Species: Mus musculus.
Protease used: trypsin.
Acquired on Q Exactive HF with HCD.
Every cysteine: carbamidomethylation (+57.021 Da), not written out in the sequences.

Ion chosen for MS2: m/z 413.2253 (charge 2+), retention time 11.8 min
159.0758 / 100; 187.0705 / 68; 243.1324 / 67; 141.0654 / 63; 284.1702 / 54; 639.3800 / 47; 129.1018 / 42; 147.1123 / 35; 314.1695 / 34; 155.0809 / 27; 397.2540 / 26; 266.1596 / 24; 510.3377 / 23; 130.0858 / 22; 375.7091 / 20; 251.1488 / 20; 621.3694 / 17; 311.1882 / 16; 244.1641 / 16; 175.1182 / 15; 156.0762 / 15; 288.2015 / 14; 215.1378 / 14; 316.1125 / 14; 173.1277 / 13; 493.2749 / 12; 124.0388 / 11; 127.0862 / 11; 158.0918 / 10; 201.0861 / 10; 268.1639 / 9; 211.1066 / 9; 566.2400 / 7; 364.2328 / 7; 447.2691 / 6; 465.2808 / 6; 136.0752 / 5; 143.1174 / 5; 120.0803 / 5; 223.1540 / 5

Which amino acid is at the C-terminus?
Lysine (K).

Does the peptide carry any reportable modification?
None to report.

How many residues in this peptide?
It contains 7 residues.

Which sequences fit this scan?
GEEILHK (prob. 0.98)

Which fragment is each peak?
129.10: y1-H2O+, 130.09: y1-NH3+, 147.11: y1+, 159.08: a2+, 187.07: b2+, 215.14: internal-EI-CO, 223.15: internal-LH-CO, 243.13: internal-EI, 251.15: internal-LH, 266.16: y2-H2O+, 284.17: y2+, 311.19: y5-H2O++, 316.11: b3+, 364.23: internal-ILH, 375.71: y6-H2O++, 397.25: y3+, 493.27: internal-EILH, 510.34: y4+, 621.37: y5-H2O+, 639.38: y5+

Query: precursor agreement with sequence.
Referenced to the computed m/z of 413.2269, the error is -3.8 ppm.

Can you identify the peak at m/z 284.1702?
Identity of m/z 284.1702: y2+ - the last 2 residues (HK), charge 1+.

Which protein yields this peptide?
Nebulin (Neb, A0A571BF58), residues 1016 to 1022.

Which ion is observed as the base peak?
The signal at m/z 159.0758 corresponds to a2+, namely the first 2 residues (GE), charge 1+, minus CO.